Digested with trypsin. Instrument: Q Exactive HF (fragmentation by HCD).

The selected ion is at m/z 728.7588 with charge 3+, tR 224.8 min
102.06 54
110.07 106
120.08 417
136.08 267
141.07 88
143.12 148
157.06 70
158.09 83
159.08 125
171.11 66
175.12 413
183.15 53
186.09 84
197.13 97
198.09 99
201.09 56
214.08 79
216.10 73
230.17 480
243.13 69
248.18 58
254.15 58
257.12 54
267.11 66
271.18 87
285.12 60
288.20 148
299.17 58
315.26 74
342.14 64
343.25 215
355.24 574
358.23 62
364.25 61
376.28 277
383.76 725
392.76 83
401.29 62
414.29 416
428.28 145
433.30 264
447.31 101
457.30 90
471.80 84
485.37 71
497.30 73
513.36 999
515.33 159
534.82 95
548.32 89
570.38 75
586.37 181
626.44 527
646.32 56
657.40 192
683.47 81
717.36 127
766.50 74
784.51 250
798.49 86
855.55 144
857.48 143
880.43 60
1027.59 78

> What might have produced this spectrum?
- (tmt)-LAVITGASSGAGLEAAANLLR - 99%

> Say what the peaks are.
175.12 (y1), 288.20 (y2), 401.29 (y3), 515.33 (y4), 586.37 (y5), 657.40 (y6), 857.48 (y8), 1027.59 (y10), 343.25 (b1), 414.29 (b2), 513.36 (b3), 626.44 (b4), 784.51 (b6), 855.55 (b7), 158.09 (y1-NH3), 271.18 (y2-NH3), 766.50 (b6-H2O), 315.26 (a1), 485.37 (a3), 141.07 (int TG-H2O), 143.12 (int AV-CO), 159.08 (int TG), 171.11 (int AV), 186.09 (int AN), 198.09 (int GAS-H2O), 201.09 (int EA), 216.10 (int GAS), 243.13 (int LE), 257.12 (int AAN), 299.17 (int ANL), 102.06 (immonium E), 230.17 (cleaved tag)

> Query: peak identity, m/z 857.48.
The peak at m/z 857.48 belongs to y8, i.e. the last 8 residues (EAAANLLR), charge 1+.

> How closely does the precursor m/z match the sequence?
Calculation gives m/z 728.7565, hence an error of +3.2 ppm.